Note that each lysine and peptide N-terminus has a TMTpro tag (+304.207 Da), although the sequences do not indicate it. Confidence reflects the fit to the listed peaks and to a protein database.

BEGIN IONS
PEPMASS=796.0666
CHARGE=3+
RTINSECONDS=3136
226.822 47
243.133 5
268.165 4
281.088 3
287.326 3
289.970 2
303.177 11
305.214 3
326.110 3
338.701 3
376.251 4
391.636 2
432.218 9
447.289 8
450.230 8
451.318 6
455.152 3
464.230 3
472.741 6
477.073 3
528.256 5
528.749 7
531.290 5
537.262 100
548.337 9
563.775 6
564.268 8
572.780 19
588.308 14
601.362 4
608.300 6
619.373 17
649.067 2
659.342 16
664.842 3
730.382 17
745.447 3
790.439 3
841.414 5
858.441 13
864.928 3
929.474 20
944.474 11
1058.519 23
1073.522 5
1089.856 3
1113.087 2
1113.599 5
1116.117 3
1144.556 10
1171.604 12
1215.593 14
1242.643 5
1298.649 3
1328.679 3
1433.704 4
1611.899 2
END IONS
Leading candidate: AATAGNGN(-17.03)EAAIEAQAAGVEQR
Chance of being right: 70%
Precursor neutral mass: 2385.178 Da
Fragment assignments: {"243.13": "int. IE", "303.18": "y2", "305.21": "intact tag", "326.11": "int. GNGN(-17.03)", "376.25": "b1", "432.22": "y3", "447.29": "b2", "531.29": "y4", "548.34": "b3", "588.31": "y5", "601.36": "b4-H2O", "619.37": "b4", "659.34": "y6", "730.38": "y7", "790.44": "b6", "841.41": "y8-NH3", "858.44": "y8", "929.47": "y9", "944.47": "b8", "1058.52": "y10", "1073.52": "b9", "1144.56": "b10", "1171.60": "y11", "1215.59": "b11", "1242.64": "y12", "1328.68": "b12"}

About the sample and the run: The sample was digested using trypsin. Instrument: Orbitrap Fusion Lumos.